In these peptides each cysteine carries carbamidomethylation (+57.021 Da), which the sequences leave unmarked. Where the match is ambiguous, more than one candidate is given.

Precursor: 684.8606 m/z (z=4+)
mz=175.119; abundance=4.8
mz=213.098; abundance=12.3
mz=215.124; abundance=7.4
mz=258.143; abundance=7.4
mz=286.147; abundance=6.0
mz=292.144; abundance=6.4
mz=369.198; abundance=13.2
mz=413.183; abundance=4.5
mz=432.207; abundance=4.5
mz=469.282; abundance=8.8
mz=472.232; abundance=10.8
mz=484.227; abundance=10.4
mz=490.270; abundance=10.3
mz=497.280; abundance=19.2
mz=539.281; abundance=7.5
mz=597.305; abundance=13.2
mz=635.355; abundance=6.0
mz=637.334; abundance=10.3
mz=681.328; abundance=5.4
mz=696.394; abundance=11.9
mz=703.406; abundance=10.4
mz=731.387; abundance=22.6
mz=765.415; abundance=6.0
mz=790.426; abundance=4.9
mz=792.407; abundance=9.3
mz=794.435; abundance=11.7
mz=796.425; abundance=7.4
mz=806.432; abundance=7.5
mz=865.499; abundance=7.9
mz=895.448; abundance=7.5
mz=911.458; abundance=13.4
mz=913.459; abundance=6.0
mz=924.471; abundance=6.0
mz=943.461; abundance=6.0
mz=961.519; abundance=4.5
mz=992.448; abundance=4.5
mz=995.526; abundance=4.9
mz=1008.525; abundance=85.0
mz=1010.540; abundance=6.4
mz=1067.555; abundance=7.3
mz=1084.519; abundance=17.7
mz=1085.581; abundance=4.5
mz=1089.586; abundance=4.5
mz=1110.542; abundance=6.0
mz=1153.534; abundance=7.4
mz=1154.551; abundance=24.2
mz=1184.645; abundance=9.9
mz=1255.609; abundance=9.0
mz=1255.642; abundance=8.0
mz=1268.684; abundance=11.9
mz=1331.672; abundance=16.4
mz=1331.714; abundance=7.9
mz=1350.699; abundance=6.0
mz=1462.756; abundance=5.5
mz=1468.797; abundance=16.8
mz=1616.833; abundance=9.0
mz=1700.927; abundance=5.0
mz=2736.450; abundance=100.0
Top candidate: SRPGVPHPDIQFHFLPSQVIDHGR, probability 99%
Modified residues: none | Elemental formula: C124H186N38O33 | Calculated mass: 2735.4045 Da | Precursor error: +3.2 ppm | Bonds covered: 12 of 23 | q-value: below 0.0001 | Taxon: Mus musculus | Precursor neutral mass: 2735.413 Da | Residues whose order the peaks leave open: S1-V5, P6-H7, P8-D9, I10-F12, S17-V19, H22-G23
Fragment annotation: 175.119 y1, 369.198 y3, 484.227 y4, 597.305 y5, 911.458 y8, 1008.525 y9, 1268.684 y11, 497.280 b5, 731.387 b7, 943.461 b9, 472.232 b9^2, 1331.672 b12, 539.281 b14^3, 913.459 b16^2, 806.432 y7-H2O, 469.282 a5

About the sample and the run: Species of origin: Mus musculus. For digestion, trypsin was used. The peptides were measured on TripleTOF 5600.